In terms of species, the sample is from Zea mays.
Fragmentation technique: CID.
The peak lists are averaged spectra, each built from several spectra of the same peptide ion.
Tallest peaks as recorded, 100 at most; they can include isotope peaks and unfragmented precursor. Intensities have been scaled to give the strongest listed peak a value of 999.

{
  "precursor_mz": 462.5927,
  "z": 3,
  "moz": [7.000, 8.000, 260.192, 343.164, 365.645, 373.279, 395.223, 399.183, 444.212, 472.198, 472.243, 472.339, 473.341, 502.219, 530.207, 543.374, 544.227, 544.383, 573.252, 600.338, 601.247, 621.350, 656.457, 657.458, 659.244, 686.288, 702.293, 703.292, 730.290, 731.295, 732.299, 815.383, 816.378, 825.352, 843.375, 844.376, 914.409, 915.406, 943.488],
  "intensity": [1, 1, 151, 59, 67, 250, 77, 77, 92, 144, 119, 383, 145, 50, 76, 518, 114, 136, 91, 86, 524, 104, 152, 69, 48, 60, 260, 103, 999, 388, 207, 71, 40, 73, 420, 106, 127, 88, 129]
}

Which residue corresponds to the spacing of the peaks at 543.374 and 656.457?
gap=113.083; residue=leucine or isoleucine (L/I); residue mass=113.084

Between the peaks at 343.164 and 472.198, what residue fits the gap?
Between the peaks lies a gap of 129.034, matching glutamate (E), for which the residue mass is 129.043.

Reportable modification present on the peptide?
No modifications to list.

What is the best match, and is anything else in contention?
ADREEELAVLLK
Estimated confidence: high
Also possible: nothing close

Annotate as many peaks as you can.
- y2+, 260.192
- y3+, 373.279
- y4+, 472.339
- y5+, 543.374
- y6+, 656.457
- y10++, 600.338
- b3+, 343.164
- b4+, 472.198
- b5+, 601.247
- b6+, 730.290
- b6++, 365.645
- b7+, 843.375
- b8+, 914.409
- b7-H2O+, 825.352
- a4+, 444.212
- a5+, 573.252
- a6+, 702.293
- a7+, 815.383
- internal DREE, 530.207
- internal REEE, 544.227
- y4+ M+1, 473.341
- y5+ M+1, 544.383
- y6+ M+1, 657.458
- a6+ M+1, 703.292
- b6+ M+1, 731.295
- b6+ M+2, 732.299
- a7+ M+1, 816.378
- b7+ M+1, 844.376
- b8+ M+1, 915.406